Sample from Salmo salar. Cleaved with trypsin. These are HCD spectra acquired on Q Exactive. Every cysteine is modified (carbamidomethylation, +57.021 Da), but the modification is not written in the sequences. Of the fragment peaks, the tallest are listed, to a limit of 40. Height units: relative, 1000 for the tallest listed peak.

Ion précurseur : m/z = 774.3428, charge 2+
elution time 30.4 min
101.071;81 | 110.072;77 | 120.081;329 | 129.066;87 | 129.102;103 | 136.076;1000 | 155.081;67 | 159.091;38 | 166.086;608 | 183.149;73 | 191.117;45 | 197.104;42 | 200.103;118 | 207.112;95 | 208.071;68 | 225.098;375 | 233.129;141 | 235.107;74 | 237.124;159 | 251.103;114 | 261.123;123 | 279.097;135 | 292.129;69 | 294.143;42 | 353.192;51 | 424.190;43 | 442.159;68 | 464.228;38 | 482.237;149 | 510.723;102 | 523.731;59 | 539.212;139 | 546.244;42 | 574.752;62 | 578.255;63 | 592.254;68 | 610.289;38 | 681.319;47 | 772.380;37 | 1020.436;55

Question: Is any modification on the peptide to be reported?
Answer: No, nothing to report.

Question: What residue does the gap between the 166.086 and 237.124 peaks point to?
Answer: The peaks are 71.038 apart, matching alanine (A) with residue mass 71.037.

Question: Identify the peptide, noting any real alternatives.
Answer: {"SHKEPYYDYAGAF": "almost certain"}

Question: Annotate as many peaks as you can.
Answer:
136.076 Imm-Y
166.086 y(1)
225.098 b(2)
120.081 Imm-F
237.124 y(2)
482.237 b(4)
233.129 int. PY-CO
539.212 int. PYYD
279.097 int. YD
261.123 int. PY
200.103 int. AGA
251.103 int. YD-CO
510.723 b(8)^2+
207.112 int. YA-CO
129.066 int. AG
101.071 int. AG-CO
110.072 Imm-H
235.107 int. YA
292.129 int. YAG
592.254 b(9)^2+
442.159 int. YYD
1020.436 b(8)
353.192 b(3)
294.143 y(3)
197.104 a(2)
464.228 b(4)-H2O

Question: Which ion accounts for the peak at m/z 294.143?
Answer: The m/z 294.143 peak is y(3), meaning the last 3 residues (GAF), charge 1+.

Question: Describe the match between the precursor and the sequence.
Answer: With a calculated m/z of 774.3437, the error comes to -1.2 ppm.

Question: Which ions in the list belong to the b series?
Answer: b2, b3, b4, b8 and b9.

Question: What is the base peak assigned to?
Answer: The peak at m/z 136.076 comes from Imm-Y, that is, the immonium ion of tyrosine.